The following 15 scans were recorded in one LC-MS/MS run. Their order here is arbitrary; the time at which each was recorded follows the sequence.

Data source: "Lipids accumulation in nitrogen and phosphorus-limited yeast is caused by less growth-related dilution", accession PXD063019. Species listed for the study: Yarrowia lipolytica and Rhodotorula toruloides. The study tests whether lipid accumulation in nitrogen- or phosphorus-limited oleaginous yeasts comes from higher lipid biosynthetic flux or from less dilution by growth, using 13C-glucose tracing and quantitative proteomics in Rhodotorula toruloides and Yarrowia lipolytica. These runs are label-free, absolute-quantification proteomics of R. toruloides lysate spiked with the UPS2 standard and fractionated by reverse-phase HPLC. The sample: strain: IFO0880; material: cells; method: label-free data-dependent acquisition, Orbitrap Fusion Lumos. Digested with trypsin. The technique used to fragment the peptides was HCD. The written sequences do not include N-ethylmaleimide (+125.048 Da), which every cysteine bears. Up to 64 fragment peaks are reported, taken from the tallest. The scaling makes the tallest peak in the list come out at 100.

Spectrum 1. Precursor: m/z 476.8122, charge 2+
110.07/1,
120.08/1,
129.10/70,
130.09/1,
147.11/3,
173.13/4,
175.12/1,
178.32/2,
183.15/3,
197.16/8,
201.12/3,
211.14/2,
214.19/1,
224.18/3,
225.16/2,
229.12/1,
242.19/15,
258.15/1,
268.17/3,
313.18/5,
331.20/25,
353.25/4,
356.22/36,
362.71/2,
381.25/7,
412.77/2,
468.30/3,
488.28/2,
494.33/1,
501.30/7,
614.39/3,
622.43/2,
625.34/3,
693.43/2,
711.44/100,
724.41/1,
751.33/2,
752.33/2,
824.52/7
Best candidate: KIPLGIPSK [99%]
Fragment matches: 129.10: y1-H2O, 130.09: y1-NH3, 147.11: y1, 183.15: int. IP-CO, 211.14: int. IP, 214.19: a2, 224.18: b2-H2O, 225.16: b2-NH3, 242.19: b2, 268.17: int. PLG, 331.20: y3, 356.22: y7(2+), 381.25: int. IPLG, 412.77: y8(2+), 468.30: precursor-NH3(2+), 501.30: y5, 614.39: y6, 622.43: b6, 693.43: y7-H2O, 711.44: y7, 824.52: y8
RT (min): 43.5

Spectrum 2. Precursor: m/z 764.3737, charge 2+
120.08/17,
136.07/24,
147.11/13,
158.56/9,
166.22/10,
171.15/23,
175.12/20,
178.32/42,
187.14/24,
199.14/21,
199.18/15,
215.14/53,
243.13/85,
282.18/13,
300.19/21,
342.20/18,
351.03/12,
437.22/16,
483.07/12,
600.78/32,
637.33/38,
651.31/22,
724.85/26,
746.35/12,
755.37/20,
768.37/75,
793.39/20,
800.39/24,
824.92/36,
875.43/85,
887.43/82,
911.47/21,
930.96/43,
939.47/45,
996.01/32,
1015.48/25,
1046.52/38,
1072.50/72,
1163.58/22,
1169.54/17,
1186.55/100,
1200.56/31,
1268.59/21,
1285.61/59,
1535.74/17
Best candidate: IEVNGQSYSLFDR [99%]
Fragment matches: 120.08: imm F, 136.07: imm Y, 175.12: y1, 215.14: a2, 243.13: b2, 342.20: b3, 437.22: y3, 637.33: y5, 755.37: precursor-H2O(2+), 800.39: y6, 887.43: y7, 1015.48: y8, 1072.50: y9, 1169.54: y10-NH3, 1186.55: y10, 1268.59: y11-NH3, 1285.61: y11
RT (min): 62.8

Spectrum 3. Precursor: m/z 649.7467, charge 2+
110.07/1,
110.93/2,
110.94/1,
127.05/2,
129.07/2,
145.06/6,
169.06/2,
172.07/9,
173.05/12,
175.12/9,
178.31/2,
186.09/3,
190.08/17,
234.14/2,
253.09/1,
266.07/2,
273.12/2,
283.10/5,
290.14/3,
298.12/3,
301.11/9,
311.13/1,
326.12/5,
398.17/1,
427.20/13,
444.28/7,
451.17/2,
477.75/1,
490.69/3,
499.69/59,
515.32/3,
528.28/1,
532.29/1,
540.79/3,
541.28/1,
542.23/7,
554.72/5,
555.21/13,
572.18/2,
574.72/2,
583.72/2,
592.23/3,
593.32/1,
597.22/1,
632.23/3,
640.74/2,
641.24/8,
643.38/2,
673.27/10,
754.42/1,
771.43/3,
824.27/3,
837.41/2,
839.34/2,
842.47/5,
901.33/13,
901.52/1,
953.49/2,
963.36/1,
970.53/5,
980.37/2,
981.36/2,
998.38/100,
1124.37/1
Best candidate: DGQPCMDHDR [99%]
Fragment matches: 110.07: imm H, 145.06: a2, 173.05: b2, 175.12: y1, 186.09: int. GQ, 253.09: int. DH, 273.12: a3, 283.10: b3-H2O, 290.14: y2, 298.12: int. PC-CO, 301.11: b3, 326.12: int. PC, 398.17: b4, 427.20: y3, 451.17: y6(2+), 490.69: y7-H2O(2+), 499.69: y7(2+), 542.23: y4, 554.72: y8-H2O(2+), 555.21: y8-NH3(2+), 572.18: int. PCMD, 583.72: y9-NH3(2+), 592.23: y9(2+), 640.74: precursor-H2O(2+), 641.24: precursor-NH3(2+), 673.27: y5, 824.27: int. PCMDHD, 901.33: y6, 980.37: y7-H2O, 981.36: y7-NH3, 998.38: y7, 1124.37: b9
Likely also present: LSQQAQQAPLSK (2+), giving 234.14: y2, 444.28: y4, 515.32: y5, 643.38: y6, 771.43: y7, 842.47: y8, 970.53: y9
RT (min): 24.3

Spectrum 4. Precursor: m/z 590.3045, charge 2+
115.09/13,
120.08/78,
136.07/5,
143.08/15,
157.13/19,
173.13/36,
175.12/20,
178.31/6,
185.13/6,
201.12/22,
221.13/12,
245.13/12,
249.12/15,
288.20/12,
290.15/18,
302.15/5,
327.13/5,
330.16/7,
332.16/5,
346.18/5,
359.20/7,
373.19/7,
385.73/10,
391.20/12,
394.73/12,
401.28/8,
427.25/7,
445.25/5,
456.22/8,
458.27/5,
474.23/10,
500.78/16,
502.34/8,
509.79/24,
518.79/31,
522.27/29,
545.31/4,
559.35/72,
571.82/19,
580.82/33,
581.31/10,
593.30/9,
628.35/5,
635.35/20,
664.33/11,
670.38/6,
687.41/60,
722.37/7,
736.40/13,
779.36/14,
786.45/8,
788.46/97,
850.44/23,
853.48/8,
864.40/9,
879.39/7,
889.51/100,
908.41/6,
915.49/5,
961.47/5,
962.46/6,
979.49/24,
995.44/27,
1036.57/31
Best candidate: SLENTISM[Oxidation]IR [99%]
Fragment matches: 173.13: a2, 175.12: y1, 201.12: b2, 288.20: y2, 330.16: b3, 458.27: y4-CH4SO, 522.27: y4, 635.35: y5, 736.40: y6, 786.45: y7-CH4SO, 850.44: y7, 915.49: y8-CH4SO, 961.47: y8-H2O, 962.46: y8-NH3, 979.49: y8
RT (min): 51.6

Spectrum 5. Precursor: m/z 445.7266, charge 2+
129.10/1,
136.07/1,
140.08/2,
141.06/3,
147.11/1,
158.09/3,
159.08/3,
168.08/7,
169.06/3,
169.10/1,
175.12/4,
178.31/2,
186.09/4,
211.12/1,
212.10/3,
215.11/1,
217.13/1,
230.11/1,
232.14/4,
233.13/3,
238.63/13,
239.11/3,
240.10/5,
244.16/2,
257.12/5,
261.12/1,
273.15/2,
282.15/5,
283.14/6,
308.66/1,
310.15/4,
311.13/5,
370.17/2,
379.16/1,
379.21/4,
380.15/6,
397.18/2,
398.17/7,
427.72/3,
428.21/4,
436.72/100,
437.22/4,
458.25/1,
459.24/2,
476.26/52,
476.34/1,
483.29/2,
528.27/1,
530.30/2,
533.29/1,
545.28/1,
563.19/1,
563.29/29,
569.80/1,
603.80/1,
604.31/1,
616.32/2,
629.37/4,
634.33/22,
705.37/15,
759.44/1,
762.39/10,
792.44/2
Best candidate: QGAASPFGR [99%]
Fragment matches: 141.06: int. AS-H2O, 158.09: a2, 159.08: int. AS, 168.08: b2-H2O, 169.06: b2-NH3, 175.12: y1, 186.09: b2, 212.10: int. AAS-H2O, 215.11: y2-NH3, 230.11: int. AAS, 232.14: y2, 238.63: y4(2+), 239.11: b3-H2O, 240.10: b3-NH3, 257.12: b3, 273.15: y5-H2O(2+), 282.15: y5(2+), 308.66: y6-H2O(2+), 310.15: b4-H2O, 311.13: b4-NH3, 379.21: y3, 397.18: b5-H2O, 398.17: b5-NH3, 436.72: precursor-H2O(2+), 437.22: precursor-NH3(2+), 458.25: y4-H2O, 459.24: y4-NH3, 476.26: y4, 545.28: y5-H2O, 563.29: y5, 616.32: y6-H2O, 634.33: y6, 705.37: y7, 762.39: y8
RT (min): 28.0

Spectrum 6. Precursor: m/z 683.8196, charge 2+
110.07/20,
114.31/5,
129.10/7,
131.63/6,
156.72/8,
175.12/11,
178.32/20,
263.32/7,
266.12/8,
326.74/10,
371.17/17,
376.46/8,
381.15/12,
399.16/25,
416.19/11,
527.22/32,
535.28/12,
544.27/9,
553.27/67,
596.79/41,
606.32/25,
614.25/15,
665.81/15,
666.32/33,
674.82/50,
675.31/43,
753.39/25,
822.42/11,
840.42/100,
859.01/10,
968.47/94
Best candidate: SSSHQSFASSVSR [99%]
Fragment matches: 110.07: imm H, 175.12: y1, 266.12: int. HQ, 371.17: a4, 381.15: b4-H2O, 399.16: b4, 527.22: b5, 535.28: y5, 544.27: y10-H2O(2+), 553.27: y10(2+), 596.79: y11(2+), 606.32: y6, 614.25: b6, 674.82: precursor-H2O(2+), 675.31: precursor-NH3(2+), 753.39: y7, 840.42: y8, 968.47: y9
RT (min): 19.9

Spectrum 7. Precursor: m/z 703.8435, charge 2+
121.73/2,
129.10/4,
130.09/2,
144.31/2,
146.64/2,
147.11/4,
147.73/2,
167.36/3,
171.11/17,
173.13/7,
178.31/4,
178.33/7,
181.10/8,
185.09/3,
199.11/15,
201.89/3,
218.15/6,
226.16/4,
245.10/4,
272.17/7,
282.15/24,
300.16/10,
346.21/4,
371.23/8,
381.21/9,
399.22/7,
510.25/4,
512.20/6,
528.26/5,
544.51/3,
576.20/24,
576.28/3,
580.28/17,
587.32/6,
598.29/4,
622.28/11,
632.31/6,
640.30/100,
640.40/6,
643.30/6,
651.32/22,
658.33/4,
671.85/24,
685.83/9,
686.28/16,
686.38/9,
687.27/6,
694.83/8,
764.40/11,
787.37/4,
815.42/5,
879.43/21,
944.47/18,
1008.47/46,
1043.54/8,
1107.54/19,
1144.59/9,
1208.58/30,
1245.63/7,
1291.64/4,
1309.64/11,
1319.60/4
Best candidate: PTTVEDLASM[Oxidation]QAK [99%]
Fragment matches: 129.10: y1-H2O, 130.09: y1-NH3, 147.11: y1, 171.11: a2, 181.10: b2-H2O, 199.11: b2, 218.15: y2, 282.15: b3-H2O, 300.16: b3, 346.21: y3, 371.23: a4, 381.21: b4-H2O, 399.22: b4, 510.25: b5-H2O, 528.26: b5, 580.28: y5, 587.32: y6-CH4SO, 643.30: b6, 651.32: y6, 671.85: precursor-CH4SO(2+), 694.83: precursor-H2O(2+), 764.40: y7, 815.42: y8-CH4SO, 879.43: y8, 944.47: y9-CH4SO, 1008.47: y9, 1043.54: y10-CH4SO, 1107.54: y10, 1144.59: y11-CH4SO, 1208.58: y11, 1245.63: y12-CH4SO, 1291.64: y12-H2O, 1309.64: y12
RT (min): 39.5

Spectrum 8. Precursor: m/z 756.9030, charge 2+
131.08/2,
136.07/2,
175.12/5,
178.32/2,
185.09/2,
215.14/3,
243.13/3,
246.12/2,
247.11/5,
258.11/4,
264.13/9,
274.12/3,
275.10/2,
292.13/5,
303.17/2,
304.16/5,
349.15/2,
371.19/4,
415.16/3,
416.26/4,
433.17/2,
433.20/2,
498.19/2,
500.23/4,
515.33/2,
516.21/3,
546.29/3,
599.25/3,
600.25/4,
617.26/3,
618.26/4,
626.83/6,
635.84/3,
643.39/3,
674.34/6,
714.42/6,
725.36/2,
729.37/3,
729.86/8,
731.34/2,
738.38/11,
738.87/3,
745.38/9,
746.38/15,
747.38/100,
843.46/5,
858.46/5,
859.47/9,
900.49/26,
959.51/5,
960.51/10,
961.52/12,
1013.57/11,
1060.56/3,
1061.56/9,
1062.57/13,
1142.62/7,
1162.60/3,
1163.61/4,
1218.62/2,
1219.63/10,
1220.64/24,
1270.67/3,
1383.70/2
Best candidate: LEQELGEAQVLQR [99%]
Fragment matches: 175.12: y1, 215.14: a2, 243.13: b2, 258.11: int. GEA, 303.17: y2, 371.19: b3, 416.26: y3, 500.23: b4, 515.33: y4, 626.83: y11-H2O(2+), 635.84: y11(2+), 643.39: y5, 714.42: y6, 843.46: y7, 900.49: y8, 1013.57: y9, 1142.62: y10, 1270.67: y11
Likely also present: QYGTTTLAQIEER (2+), giving 292.13: b2, 304.16: y2, 349.15: b3, 546.29: y4, 674.34: y5, 745.38: y6, 858.46: y7, 959.51: y8, 1060.56: y9
RT (min): 49.9

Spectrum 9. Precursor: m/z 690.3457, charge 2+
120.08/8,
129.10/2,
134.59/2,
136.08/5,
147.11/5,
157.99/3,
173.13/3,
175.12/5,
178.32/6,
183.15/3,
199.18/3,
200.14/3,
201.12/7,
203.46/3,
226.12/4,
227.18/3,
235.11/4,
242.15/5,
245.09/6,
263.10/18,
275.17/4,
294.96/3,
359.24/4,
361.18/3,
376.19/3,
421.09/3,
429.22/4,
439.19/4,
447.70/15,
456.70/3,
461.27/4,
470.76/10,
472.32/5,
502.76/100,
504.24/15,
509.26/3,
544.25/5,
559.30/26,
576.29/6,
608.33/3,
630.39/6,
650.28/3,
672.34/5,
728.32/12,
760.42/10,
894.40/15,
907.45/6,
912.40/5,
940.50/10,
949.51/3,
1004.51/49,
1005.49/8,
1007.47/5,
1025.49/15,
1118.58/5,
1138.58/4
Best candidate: FDLPM[Oxidation]ALDSVQK [99%]
Fragment matches: 120.08: imm F, 129.10: y1-H2O, 147.11: y1, 235.11: a2, 245.09: b2-H2O, 263.10: b2, 275.17: y2, 376.19: b3, 461.27: y4, 470.76: y9-CH4SO(2+), 502.76: y9(2+), 559.30: y10(2+), 576.29: y5, 760.42: y7, 907.45: y8, 940.50: y9-CH4SO, 1004.51: y9
RT (min): 69.4

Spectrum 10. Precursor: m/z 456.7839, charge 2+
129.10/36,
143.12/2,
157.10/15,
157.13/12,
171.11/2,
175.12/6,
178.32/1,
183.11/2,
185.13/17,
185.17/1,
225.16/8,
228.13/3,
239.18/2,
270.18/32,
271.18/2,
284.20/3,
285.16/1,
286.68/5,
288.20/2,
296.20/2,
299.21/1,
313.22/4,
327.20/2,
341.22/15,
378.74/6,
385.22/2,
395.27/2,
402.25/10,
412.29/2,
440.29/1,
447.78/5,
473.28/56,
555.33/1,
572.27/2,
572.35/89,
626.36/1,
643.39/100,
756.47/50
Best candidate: GVLAVANIR [99%]
Fragment matches: 129.10: a2, 143.12: int. AV-CO, 157.10: b2, 157.13: int. LA-CO, 171.11: int. AV, 175.12: y1, 185.13: int. LA, 228.13: int. NI, 270.18: b3, 271.18: y2-NH3, 284.20: int. VLA, 285.16: int. VAN, 286.68: y5(2+), 288.20: y2, 313.22: a4, 341.22: b4, 378.74: y7(2+), 385.22: y3-NH3, 402.25: y3, 412.29: a5, 440.29: b5, 447.78: precursor-H2O(2+), 473.28: y4, 555.33: y5-NH3, 572.35: y5, 626.36: y6-NH3, 643.39: y6, 756.47: y7
RT (min): 52.3

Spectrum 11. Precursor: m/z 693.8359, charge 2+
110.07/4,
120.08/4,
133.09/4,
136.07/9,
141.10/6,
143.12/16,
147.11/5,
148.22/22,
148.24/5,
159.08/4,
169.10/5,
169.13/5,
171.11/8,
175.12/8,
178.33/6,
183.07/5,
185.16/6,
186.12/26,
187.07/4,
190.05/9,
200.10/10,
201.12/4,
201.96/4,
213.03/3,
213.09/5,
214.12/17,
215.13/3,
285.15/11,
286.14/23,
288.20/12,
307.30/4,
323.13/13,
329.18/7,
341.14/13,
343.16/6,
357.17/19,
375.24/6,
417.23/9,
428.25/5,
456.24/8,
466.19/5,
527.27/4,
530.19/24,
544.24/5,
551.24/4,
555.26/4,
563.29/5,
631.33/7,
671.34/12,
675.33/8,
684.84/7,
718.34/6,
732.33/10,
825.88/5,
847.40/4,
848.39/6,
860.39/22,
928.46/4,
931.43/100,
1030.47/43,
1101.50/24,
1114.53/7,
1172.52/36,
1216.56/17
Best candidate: GLDAVAQCESLR [99%]
Fragment matches: 143.12: a2, 171.11: b2, 175.12: y1, 286.14: b3, 288.20: y2, 329.18: a4, 357.17: b4, 375.24: y3, 428.25: a5, 456.24: b5, 527.27: b6, 732.33: y5, 860.39: y6, 931.43: y7, 1216.56: y10
RT (min): 59.3

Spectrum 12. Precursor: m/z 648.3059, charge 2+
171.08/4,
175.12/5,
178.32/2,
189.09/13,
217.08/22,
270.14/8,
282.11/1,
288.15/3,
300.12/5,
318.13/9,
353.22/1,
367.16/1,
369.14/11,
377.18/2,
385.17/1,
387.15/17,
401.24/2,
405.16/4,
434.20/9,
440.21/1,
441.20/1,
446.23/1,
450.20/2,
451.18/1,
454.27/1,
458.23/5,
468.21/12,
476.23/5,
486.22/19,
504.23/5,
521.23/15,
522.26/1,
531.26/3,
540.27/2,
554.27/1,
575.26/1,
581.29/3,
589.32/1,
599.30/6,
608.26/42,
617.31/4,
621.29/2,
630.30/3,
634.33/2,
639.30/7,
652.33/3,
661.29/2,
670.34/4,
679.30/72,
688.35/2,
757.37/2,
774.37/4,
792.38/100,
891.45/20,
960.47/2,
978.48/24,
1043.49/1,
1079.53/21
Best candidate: SETSVLASSGSDR [99%]
Fragment matches: 175.12: y1, 189.09: a2, 217.08: b2, 270.14: int. TSV-H2O, 288.15: int. TSV, 300.12: b3-H2O, 318.13: b3, 377.18: y3, 387.15: b4-H2O, 401.24: int. TSVL, 405.16: b4, 434.20: y4, 446.23: y9(2+), 476.23: a5, 486.22: b5-H2O, 504.23: b5, 521.23: y5, 531.26: y11-H2O(2+), 540.27: y11(2+), 589.32: a6, 599.30: b6-H2O, 608.26: y6, 617.31: b6, 639.30: precursor-H2O(2+), 661.29: y7-H2O, 670.34: b7-H2O, 679.30: y7, 688.35: b7, 757.37: b8-H2O, 774.37: y8-H2O, 792.38: y8, 891.45: y9, 960.47: y10-H2O, 978.48: y10, 1079.53: y11
RT (min): 27.9

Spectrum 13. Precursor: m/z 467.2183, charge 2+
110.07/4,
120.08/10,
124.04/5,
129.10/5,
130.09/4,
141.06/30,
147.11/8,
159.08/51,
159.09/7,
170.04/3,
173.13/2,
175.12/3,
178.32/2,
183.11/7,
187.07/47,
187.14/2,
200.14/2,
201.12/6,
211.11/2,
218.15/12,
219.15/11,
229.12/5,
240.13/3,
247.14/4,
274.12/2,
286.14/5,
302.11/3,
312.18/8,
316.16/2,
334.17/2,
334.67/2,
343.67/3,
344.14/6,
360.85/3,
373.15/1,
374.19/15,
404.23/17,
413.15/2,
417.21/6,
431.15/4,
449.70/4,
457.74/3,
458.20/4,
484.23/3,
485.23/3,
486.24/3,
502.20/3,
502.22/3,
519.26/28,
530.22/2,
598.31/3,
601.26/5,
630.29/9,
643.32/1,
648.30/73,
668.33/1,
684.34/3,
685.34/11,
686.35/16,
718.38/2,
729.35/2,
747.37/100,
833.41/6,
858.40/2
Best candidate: GEVEDWAK [99%]
Fragment matches: 129.10: y1-H2O, 130.09: y1-NH3, 147.11: y1, 159.08: a2, 159.09: imm W, 187.07: b2, 200.14: y2-H2O, 201.12: y2-NH3, 211.11: int. EV-H2O, 218.15: y2, 229.12: int. EV, 274.12: int. DW-CO, 286.14: b3, 302.11: int. DW, 344.14: int. VED, 373.15: int. DWA, 374.19: y6(2+), 404.23: y3, 413.15: int. EDW-H2O, 431.15: int. EDW, 502.22: y4-NH3, 519.26: y4, 530.22: int. VEDW, 630.29: y5-H2O, 648.30: y5, 729.35: y6-H2O, 747.37: y6, 858.40: y7-H2O
RT (min): 32.8

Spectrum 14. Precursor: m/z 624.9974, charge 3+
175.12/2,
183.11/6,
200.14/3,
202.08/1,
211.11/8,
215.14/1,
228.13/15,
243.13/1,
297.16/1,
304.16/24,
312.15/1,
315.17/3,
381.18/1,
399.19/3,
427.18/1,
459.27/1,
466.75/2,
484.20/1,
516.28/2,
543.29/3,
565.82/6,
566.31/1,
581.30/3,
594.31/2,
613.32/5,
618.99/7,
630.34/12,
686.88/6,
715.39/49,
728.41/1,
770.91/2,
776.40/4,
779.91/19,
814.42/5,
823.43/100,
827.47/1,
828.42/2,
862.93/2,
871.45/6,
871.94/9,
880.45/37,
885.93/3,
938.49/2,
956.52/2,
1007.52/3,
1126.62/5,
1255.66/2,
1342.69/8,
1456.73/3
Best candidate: LNSEGLEVVRPFLDER [99%]
Fragment matches: 175.12: y1, 200.14: a2, 202.08: int. NS, 211.11: b2-NH3, 215.14: int. LE-CO, 228.13: b2, 243.13: int. LE, 297.16: b3-H2O, 304.16: y2, 315.17: b3, 427.18: b4-NH3, 466.75: y7(2+), 484.20: b5-NH3, 516.28: y8(2+), 565.82: y9(2+), 618.99: precursor-H2O(3+), 630.34: y10(2+), 686.88: y11(2+), 715.39: y12(2+), 770.91: y13-H2O(2+), 776.40: y6, 779.91: y13(2+), 814.42: y14-H2O(2+), 823.43: y14(2+), 871.45: y15-H2O(2+), 871.94: y15-NH3(2+), 880.45: y15(2+)
RT (min): 71.5

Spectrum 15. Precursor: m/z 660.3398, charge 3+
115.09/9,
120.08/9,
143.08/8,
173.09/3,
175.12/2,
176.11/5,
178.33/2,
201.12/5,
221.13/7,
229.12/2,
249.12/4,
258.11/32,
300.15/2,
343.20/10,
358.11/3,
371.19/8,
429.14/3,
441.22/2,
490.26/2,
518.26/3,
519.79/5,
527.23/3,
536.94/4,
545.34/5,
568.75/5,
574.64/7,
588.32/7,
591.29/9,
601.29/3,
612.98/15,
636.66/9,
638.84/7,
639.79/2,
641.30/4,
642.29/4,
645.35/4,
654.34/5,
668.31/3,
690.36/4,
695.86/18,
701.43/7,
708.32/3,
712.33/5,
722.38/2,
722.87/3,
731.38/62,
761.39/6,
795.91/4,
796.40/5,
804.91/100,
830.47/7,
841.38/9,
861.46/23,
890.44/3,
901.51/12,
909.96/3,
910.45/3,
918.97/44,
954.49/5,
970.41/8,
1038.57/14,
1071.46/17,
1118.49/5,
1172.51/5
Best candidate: AADLFANTHHAEGVAVLSR [99%]
Fragment matches: 115.09: a2, 120.08: imm F, 143.08: b2, 175.12: y1, 201.12: int. LS, 229.12: int. DL, 258.11: b3, 300.15: int. ADL, 343.20: a4, 371.19: b4, 490.26: a5, 518.26: b5, 519.79: y10(2+), 545.34: y5, 574.64: y16(3+), 588.32: y11(2+), 612.98: y17(3+), 636.66: y18(3+), 638.84: y12(2+), 639.79: b12(2+), 654.34: precursor-H2O(3+), 668.31: b13(2+), 695.86: y13(2+), 701.43: y7, 722.38: y14-H2O(2+), 722.87: y14-NH3(2+), 731.38: y14(2+), 795.91: y15-H2O(2+), 796.40: y15-NH3(2+), 804.91: y15(2+), 830.47: y8, 861.46: y16(2+), 901.51: y9, 909.96: y17-H2O(2+), 910.45: y17-NH3(2+), 918.97: y17(2+), 954.49: y18(2+), 1038.57: y10
RT (min): 51.9